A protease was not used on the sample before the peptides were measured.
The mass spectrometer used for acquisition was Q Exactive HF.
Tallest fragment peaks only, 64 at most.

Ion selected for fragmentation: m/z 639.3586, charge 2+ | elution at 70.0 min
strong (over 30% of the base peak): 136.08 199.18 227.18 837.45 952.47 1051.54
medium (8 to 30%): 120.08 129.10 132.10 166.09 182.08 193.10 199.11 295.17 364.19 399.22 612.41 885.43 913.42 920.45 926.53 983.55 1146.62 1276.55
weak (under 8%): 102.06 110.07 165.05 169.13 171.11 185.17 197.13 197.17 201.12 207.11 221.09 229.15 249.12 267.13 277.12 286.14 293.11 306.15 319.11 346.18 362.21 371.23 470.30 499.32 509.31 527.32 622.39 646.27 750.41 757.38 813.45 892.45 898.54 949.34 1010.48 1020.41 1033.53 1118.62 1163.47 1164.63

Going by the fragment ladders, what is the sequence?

Neutral mass 1276.703 Da (precursor m/z 639.3586, 2+).

y ladder (C-terminus first), start = water + proton (19.018):
y1 132.10: +113.08 = L/I
y2 295.17: +163.07 = Y
y(n) 750.41: +455.24 = a stretch of undetermined residues
y(n) 837.45: +87.04 = S
y(n) 952.47: +115.02 = D
y(n) 1051.54: +99.07 = V
y(n) 1164.63: +113.09 = L/I
Delta (MH+ - last y): 113.08 = L/I

b series, N-terminal end first, starting from the mass of a proton (1.007):
b2 227.18: +226.17 = perhaps L/I + L/I
b(n) 813.45: +586.27 = a stretch of undetermined residues
b(n) 926.53: +113.08 = L/I
b(n) 983.55: +57.02 = G
b(n) 1146.62: +163.07 = Y
Beyond the last b ion, up to the whole peptide (MH+, less water): 113.08 = L/I

From b 813.45, y 750.41 and the neutral mass: 285.14 = a gap that may be E + R, or V + W (this step gives no order)

Reading, N- to C-terminus: LLVDS[gap 285.14]LGYL (unresolved stretches are given as masses). L stands for leucine or isoleucine, which have the same mass.

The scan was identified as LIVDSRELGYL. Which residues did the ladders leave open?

285.14: RE, 285.144 by calculation
Its calculated mass is 1276.703 Da, and the precursor gives 1276.703.

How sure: near certain
Assigned peaks: a2 (199.18); y9 (1051.54); b2 (227.18); imm Y (136.08); y7 (837.45); y8 (952.47); b9 (983.55); y1 (132.10); b8 (926.53); int(GY-CO) (193.10); y2 (295.17); b10 (1146.62); int(GY) (221.09); a10 (1118.62); b7 (813.45); y9-H2O (1033.53); int(LG) (171.11); y10 (1164.63); a8 (898.54); imm E (102.06); y6 (750.41)